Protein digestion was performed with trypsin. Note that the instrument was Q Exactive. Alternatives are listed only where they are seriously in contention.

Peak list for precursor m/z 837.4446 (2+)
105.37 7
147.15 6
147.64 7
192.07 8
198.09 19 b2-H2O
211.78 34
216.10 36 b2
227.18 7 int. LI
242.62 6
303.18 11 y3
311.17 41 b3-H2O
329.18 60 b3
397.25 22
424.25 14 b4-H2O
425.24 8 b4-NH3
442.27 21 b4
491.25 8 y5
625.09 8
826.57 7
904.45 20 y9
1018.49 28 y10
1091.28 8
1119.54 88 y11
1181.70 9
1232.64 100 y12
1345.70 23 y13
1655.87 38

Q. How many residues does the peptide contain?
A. 16 residues long.

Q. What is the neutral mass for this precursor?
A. M = (m/z − 1.00728) × 2 = 1672.875 Da.

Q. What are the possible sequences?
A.
  QSLILTNGENLSTGAR 99%

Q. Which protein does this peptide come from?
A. N-acetylmuramoyl-L-alanine amidase LytC (lytC, Q02114), residues 270 to 285.

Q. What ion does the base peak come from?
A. The annotation at m/z 1232.64 is y12, which stands for the last 12 residues (LTNGENLSTGAR), charge 1+.

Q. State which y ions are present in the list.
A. y3, y5, y9, y10, y11, y12 and y13.

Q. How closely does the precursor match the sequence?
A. Theoretical m/z 837.4445; mass error +0.1 ppm.